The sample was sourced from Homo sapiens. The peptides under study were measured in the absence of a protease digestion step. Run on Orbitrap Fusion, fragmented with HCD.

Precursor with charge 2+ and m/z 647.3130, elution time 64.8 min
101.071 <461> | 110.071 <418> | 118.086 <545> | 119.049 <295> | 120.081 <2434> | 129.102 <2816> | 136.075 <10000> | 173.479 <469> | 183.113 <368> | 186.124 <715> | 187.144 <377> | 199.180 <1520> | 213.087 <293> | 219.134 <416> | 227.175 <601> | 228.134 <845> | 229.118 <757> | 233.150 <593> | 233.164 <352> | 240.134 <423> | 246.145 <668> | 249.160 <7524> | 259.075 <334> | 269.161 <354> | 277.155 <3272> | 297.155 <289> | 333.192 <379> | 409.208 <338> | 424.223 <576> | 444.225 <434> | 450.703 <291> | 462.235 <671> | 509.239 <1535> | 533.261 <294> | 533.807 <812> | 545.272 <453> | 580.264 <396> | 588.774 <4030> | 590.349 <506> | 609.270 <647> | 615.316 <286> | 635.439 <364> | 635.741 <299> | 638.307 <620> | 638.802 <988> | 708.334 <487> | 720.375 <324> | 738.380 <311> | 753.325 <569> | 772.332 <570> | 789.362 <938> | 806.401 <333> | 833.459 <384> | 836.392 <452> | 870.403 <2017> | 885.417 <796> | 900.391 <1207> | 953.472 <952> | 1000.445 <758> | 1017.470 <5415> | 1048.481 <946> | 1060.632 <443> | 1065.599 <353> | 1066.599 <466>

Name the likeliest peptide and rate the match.
YLFGKEM(ox)YQV 99%

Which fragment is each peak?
{"101.071": "imm(Q)", "118.086": "y1+", "120.081": "imm(F)", "136.075": "imm(Y)", "186.124": "internal-GK", "228.134": "y2-H2O+", "229.118": "y2-NH3+", "246.145": "y2+", "249.160": "a2+", "277.155": "b2+", "333.192": "internal-FGK", "409.208": "y3+", "424.223": "b3+", "462.235": "internal-FGKE", "509.239": "y8++", "580.264": "b9-NH3++", "588.774": "b9++", "615.316": "parent-CH4SO++", "638.307": "parent-H2O++", "638.802": "parent-NH3++", "720.375": "b6-H2O+", "738.380": "b6+", "806.401": "y7-CH4SO+", "870.403": "y7+", "885.417": "b7+", "953.472": "y8-CH4SO+", "1000.445": "y8-NH3+", "1017.470": "y8+", "1048.481": "b8+"}